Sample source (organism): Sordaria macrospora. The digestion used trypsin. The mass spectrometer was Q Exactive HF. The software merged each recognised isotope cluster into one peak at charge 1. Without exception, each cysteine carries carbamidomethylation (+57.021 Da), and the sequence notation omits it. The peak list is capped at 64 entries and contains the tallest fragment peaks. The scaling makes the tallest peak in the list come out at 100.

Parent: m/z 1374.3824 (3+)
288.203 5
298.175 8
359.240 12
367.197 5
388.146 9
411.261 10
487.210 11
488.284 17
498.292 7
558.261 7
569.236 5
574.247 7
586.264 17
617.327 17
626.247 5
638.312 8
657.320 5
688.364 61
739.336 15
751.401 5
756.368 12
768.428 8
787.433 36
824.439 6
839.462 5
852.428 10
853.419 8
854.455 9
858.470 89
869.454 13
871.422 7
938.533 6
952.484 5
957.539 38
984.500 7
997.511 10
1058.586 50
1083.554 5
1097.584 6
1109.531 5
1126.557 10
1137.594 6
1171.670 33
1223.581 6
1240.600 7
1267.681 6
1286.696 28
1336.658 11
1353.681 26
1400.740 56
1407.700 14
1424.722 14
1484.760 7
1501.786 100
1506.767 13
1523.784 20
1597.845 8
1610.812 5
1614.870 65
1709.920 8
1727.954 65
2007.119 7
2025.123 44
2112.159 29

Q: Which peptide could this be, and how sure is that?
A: AWDNVGLLQENIAVSGQDVSPTVLLTNDLTVAVAEEAIR (prob. 95%)

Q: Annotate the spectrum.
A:
288.203: y(2)+
298.175: int. PTV
359.240: y(3)+
388.146: int. SGQD
411.261: int. PTVL
488.284: y(4)+
569.236: b(5)-NH3+
586.264: b(5)+
617.327: y(5)+
688.364: y(6)+
739.336: b(7)-NH3+
751.401: y(14)++
756.368: b(7)+
787.433: y(7)+
852.428: b(8)-NH3+
858.470: y(8)+
869.454: b(8)+
957.539: y(9)+
997.511: b(9)+
1058.586: y(10)+
1109.531: b(10)-NH3+
1126.557: b(10)+
1171.670: y(11)+
1223.581: b(11)-NH3+
1240.600: b(11)+
1286.696: y(12)+
1336.658: b(12)-NH3+
1353.681: b(12)+
1400.740: y(13)+
1407.700: b(13)-NH3+
1424.722: b(13)+
1484.760: y(14)-NH3+
1501.786: y(14)+
1506.767: b(14)-NH3+
1523.784: b(14)+
1597.845: y(15)-NH3+
1610.812: b(15)+
1614.870: y(15)+
1727.954: y(16)+
2007.119: y(19)-H2O+
2025.123: y(19)+
2112.159: y(20)+

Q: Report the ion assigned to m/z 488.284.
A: The ion observed at m/z 488.284 is y(4)+. It represents the last 4 residues (EAIR), charge 1+.

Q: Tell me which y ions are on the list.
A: y2, y3, y4, y5, y6, y7, y8, y9, y10, y11, y12, y13, y14, y15, y16, y19 and y20.

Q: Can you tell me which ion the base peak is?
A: m/z 1501.786 is labelled y(14)+, which refers to the last 14 residues (TNDLTVAVAEEAIR), charge 1+.

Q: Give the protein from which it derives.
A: Uncharacterized protein (SMACR_06411, A0A8S8ZEP7), residues 79 to 117.